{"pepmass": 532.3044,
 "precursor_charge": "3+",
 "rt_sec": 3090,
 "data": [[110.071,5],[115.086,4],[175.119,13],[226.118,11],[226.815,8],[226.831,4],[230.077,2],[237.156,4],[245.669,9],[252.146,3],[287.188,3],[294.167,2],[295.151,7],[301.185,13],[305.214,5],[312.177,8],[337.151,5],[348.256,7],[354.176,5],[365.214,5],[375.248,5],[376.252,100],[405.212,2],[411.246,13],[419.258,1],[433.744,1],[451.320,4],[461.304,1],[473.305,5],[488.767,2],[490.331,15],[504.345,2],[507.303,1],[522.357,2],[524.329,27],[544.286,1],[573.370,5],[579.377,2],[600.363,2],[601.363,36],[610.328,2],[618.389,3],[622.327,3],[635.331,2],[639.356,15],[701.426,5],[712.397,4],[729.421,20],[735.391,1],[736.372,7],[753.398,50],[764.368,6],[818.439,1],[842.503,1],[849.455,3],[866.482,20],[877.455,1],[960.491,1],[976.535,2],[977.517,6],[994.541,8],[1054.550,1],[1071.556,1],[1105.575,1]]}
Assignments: {"175.119": "y1+ +R", "312.177": "y2+ +H", "411.246": "y3+ +V", "524.329": "y4+ +I", "639.356": "y5+ +D", "753.398": "y6+ +N", "866.482": "y7+ +I", "433.744": "y7++", "994.541": "y8+ +Q", "610.328": "y10++ +PQ", "376.252": "b1+ +(+304.21)-A", "473.305": "b2+ +P", "601.363": "b3+ +Q", "729.421": "b4+ +Q", "842.503": "b5+ +I", "294.167": "y2-H2O+", "295.151": "y2-NH3+", "507.303": "y4-NH3+", "622.327": "y5-NH3+", "735.391": "y6-H2O+", "736.372": "y6-NH3+", "849.455": "y7-NH3+", "976.535": "y8-H2O+", "977.517": "y8-NH3+", "488.767": "y8-H2O++", "1105.575": "y9-NH3+", "712.397": "b4-NH3+", "1054.550": "b7-NH3+", "348.256": "a1+", "573.370": "a3+", "701.426": "a4+", "226.118": "int PQ", "230.077": "int ND", "354.176": "int PQQ", "110.071": "Imm-H", "305.214": "intact tag"}
Proposed peptides:
1. (+304.21)-APQQINDIVHR - 99%
Calculated monoisotopic mass: 1593.8912 Da
Precursor error: +0.1 ppm
Bond coverage: 10 of 10
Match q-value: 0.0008
Specificity: one end was not made by the enzyme
Order not fixed by the main ion series: none

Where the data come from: Enzymatic digestion was performed using trypsin. The measurements were made on Orbitrap Fusion Lumos.